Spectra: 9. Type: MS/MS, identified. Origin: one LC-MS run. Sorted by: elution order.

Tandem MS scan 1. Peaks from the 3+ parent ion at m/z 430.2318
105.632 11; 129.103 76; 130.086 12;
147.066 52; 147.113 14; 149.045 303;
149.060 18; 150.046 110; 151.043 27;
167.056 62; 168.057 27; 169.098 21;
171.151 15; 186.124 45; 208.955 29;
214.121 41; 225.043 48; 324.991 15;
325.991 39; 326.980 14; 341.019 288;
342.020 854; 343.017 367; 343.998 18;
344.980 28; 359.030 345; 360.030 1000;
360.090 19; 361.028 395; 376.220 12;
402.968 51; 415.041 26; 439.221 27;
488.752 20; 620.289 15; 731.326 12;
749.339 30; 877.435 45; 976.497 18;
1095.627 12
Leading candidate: VNVVKEDEASAK
Confidence: 90%
Not ruled out: none close
Molecular formula: C54H93N15O21 | Monoisotopic mass: 1287.6670 Da | Mass error: +5.1 ppm
What each peak is: 147.113 y1 | 376.220 y4 | 620.289 y6 | 749.339 y7 | 877.435 y8 | 439.221 y8++ | 976.497 y9 | 488.752 y9++ | 214.121 b2 | 129.103 y1-H2O | 130.086 y1-NH3 | 731.326 y7-H2O | 186.124 a2

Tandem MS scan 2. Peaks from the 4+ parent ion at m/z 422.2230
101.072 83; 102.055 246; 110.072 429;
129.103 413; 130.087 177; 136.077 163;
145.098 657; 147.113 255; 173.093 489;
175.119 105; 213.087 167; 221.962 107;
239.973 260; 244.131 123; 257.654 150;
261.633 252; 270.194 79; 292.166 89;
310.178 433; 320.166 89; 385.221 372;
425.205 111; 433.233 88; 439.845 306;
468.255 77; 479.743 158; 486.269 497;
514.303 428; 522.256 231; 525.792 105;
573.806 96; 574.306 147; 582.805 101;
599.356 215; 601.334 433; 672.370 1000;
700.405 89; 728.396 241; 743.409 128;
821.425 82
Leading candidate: RLDTLEHGKNPDYK
Confidence: 99%
Not ruled out: none close
Molecular formula: C73H116N22O24 | Monoisotopic mass: 1684.8533 Da | Mass error: +5.7 ppm
What each peak is: 147.113 y1 | 310.178 y2 | 425.205 y3 | 522.256 y4 | 261.633 y4++ | 821.425 y7 | 479.743 y8++ | 320.166 y8+++ | 270.194 b2 | 385.221 b3 | 486.269 b4 | 599.356 b5 | 728.396 b6 | 433.233 b7++ | 525.792 b9++ | 129.103 y1-H2O | 130.087 y1-NH3 | 292.166 y2-H2O | 468.255 b4-H2O | 573.806 b10-H2O++ | 574.306 b10-NH3++ | 700.405 a6 | 213.087 internal PD | 102.055 Imm-E | 110.072 Imm-H | 136.077 Imm-Y
Further peaks fit a co-eluting peptide: TAASPIER/2 at m/z 422.73, with 173.093 b2 | 175.119 y1 | 244.131 b3 | 514.303 y4 | 601.334 y5 | 672.370 y6 | 743.409 y7

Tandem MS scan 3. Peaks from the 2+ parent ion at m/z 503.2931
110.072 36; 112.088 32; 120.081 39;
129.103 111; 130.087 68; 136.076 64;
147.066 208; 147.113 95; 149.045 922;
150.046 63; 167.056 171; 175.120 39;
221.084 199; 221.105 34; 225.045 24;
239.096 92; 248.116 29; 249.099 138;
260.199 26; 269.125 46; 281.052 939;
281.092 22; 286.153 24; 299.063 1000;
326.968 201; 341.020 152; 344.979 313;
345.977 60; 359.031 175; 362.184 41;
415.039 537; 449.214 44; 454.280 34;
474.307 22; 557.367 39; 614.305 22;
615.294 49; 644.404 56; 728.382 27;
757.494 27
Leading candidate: (-17.03)-QHLSPSLIK
Confidence: 90%
Not ruled out: none close
Molecular formula: C46H76N12O13 | Monoisotopic mass: 1004.5655 Da | Mass error: +6.1 ppm
What each peak is: 147.113 y1 | 260.199 y2 | 557.367 y5 | 644.404 y6 | 757.494 y7 | 249.099 b2 | 362.184 b3 | 449.214 b4 | 129.103 y1-H2O | 130.087 y1-NH3 | 615.294 b6-H2O | 728.382 b7-H2O | 221.105 a2 | 110.072 Imm-H

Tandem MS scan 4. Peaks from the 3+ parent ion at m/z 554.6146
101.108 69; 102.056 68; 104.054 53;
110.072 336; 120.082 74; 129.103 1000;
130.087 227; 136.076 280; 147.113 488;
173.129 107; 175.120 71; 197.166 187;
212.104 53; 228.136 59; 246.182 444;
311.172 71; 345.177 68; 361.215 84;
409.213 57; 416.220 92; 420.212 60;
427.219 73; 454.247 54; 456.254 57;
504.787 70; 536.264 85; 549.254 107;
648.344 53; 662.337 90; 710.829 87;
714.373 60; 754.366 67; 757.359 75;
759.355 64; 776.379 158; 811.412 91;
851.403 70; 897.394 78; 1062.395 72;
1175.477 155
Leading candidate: KILDEDHYGMVDVK
Confidence: 99%
Not ruled out: none close
Molecular formula: C73H116N18O24S | Monoisotopic mass: 1660.8131 Da | Mass error: +5.4 ppm
What each peak is: 147.113 y1 | 246.182 y2 | 361.215 y3 | 648.344 y6 | 811.412 y7 | 710.829 y12++ | 714.373 b6 | 536.264 b9++ | 129.103 y1-H2O | 130.087 y1-NH3 | 101.108 a1 | 102.056 Imm-E | 104.054 Imm-M | 110.072 Imm-H | 136.076 Imm-Y

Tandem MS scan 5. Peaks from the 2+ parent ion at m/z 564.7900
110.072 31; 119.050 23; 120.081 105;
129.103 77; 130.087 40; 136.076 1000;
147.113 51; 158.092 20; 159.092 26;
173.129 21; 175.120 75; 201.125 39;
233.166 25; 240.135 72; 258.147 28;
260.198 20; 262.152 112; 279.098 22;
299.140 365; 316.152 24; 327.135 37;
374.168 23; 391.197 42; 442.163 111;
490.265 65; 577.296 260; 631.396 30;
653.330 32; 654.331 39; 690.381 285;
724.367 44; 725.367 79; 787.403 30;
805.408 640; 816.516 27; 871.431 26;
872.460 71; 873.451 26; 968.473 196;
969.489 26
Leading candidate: GSLFATNYQK
Confidence: 99%
Not ruled out: none close
Molecular formula: C51H77N13O16 | Monoisotopic mass: 1127.5611 Da | Mass error: +3.8 ppm
What each peak is: 147.113 y1 | 653.330 y5 | 724.367 y6 | 871.431 y7 | 258.147 b3 | 577.296 b6 | 129.103 y1-H2O | 130.087 y1-NH3 | 240.135 b3-H2O | 120.081 Imm-F | 136.076 Imm-Y

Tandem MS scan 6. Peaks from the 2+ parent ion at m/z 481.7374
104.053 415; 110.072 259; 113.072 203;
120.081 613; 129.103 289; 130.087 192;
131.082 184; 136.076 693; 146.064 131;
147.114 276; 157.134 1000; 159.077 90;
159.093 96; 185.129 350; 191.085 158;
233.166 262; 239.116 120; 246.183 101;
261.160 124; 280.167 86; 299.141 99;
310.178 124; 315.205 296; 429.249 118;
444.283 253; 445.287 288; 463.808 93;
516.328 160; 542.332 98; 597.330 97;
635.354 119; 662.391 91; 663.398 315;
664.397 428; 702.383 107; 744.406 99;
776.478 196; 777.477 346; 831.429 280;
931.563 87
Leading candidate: MSFSSLYK
Confidence: 99%
Not ruled out: none close
Molecular formula: C44H67N9O13S | Monoisotopic mass: 961.4579 Da | Mass error: +2.4 ppm
What each peak is: 147.114 y1 | 310.178 y2 | 597.330 y5 | 831.429 y7 | 129.103 y1-H2O | 130.087 y1-NH3 | 191.085 a2 | 104.053 Imm-M | 120.081 Imm-F | 136.076 Imm-Y
Further peaks fit a co-eluting peptide: GTLTHYLILNPAK/3 at m/z 480.95, with 159.077 b2 | 315.205 y3 | 429.249 y4 | 542.332 y5 | 931.563 y8

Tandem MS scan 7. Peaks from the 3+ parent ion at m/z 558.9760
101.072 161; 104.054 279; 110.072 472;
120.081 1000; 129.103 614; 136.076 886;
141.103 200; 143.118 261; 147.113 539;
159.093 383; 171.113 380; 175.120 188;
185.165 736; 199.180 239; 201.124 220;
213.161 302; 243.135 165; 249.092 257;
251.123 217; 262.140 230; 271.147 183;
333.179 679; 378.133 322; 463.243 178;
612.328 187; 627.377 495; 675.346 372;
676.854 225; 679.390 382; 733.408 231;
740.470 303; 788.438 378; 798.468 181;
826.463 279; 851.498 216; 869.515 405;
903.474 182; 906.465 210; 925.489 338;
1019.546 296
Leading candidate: VALWSVLDADKSKDK
Confidence: 90%
Not ruled out: none close
Molecular formula: C75H123N19O24 | Monoisotopic mass: 1673.8988 Da | Mass error: +4.4 ppm
What each peak is: 147.113 y1 | 262.140 y2 | 906.465 y8 | 1019.546 y9 | 788.438 y14++ | 171.113 b2 | 129.103 y1-H2O | 143.118 a2 | 159.093 Imm-W

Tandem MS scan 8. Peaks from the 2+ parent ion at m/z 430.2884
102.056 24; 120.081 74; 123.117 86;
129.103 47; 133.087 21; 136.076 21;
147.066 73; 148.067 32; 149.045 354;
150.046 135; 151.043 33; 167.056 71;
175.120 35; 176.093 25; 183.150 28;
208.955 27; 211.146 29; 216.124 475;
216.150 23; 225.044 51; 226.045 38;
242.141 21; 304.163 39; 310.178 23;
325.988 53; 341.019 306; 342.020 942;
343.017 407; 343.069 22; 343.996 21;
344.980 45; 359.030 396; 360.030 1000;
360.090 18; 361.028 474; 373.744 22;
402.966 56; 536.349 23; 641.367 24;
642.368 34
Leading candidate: LPLIIYK
Confidence: 90%
Not ruled out: none close
Molecular formula: C44H74N8O9 | Monoisotopic mass: 858.5579 Da | Mass error: +5.1 ppm
What each peak is: 310.178 y2 | 536.349 y4 | 373.744 y6++ | 211.146 b2 | 129.103 y1-H2O | 183.150 a2 | 136.076 Imm-Y

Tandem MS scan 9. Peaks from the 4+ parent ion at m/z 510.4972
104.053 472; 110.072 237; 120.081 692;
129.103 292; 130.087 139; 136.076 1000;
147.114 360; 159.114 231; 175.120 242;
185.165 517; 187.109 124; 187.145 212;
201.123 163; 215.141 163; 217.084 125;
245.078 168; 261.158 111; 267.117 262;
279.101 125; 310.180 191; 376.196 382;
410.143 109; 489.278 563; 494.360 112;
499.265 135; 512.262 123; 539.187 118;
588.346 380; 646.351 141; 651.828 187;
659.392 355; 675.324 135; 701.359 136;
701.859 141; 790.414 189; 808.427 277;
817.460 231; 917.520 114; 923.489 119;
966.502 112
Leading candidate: MYDEVVFDHLHEITYK
Confidence: 90%
Not ruled out: none close
Molecular formula: C94H135N21O28S | Monoisotopic mass: 2037.9506 Da | Mass error: +4.4 ppm
What each peak is: 147.114 y1 | 310.180 y2 | 790.414 y6 | 651.828 y10++ | 701.359 y11++ | 410.143 b3 | 539.187 b4 | 129.103 y1-H2O | 130.087 y1-NH3 | 512.262 y8-NH3++ | 267.117 a2 | 187.145 internal IT-CO | 215.141 internal IT | 217.084 internal DE-CO | 245.078 internal DE | 279.101 internal YD | 104.053 Imm-M | 110.072 Imm-H | 120.081 Imm-F | 136.076 Imm-Y | 701.859 y11++ isotope

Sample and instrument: Organism: Saccharomyces cerevisiae. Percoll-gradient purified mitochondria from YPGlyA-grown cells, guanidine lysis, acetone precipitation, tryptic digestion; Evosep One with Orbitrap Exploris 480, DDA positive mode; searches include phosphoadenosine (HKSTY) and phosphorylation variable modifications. Conditions of this sample: material: mitochondria; genotype: wild type; method: Orbitrap Exploris 480, DDA positive mode. Peptides were generated by digestion with trypsin. Fragmentation type: HCD.